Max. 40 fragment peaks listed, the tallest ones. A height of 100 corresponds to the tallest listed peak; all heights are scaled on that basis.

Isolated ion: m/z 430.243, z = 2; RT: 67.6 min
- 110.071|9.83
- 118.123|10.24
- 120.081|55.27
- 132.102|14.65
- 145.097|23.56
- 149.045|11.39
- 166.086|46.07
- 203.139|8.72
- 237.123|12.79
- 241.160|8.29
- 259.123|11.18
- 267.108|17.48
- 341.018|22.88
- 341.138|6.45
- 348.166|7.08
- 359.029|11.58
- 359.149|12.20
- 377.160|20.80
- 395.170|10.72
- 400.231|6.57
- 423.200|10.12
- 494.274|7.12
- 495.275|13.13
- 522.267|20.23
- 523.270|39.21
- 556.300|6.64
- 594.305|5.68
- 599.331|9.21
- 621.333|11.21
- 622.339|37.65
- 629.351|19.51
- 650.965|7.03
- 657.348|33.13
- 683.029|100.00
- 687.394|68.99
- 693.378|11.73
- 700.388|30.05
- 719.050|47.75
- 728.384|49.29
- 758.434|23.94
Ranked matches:
- TAARAWAL: secure
PTMs: none | Molecular formula: C39H62N12O10 | Monoisotopic mass: 858.4712 Da | Intensity explained: 33% | Bond coverage: 5 of 7 | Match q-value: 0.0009 | Source protein: Dolichyl-diphosphooligosaccharide--protein glycosyltransferase 48 kDa subunit (DDOST, P39656) | Protein's organism: Homo sapiens
Peak identities:
132.102 y1
145.097 a2
203.139 y2
400.231 b4
599.331 y5-NH3
629.351 a6
657.348 b6
687.394 y6
700.388 a7
728.384 b7
758.434 y7

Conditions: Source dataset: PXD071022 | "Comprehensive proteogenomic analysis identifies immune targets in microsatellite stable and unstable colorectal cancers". The sample is from Homo sapiens. Experimental condition: material: primary tumor tissue (rectum); clinical group: rectum adenocarcinoma; extract: HLA class I peptides (W6/32 immunoprecipitation). Protease digestion: not performed. Spectra from Orbitrap Ascend.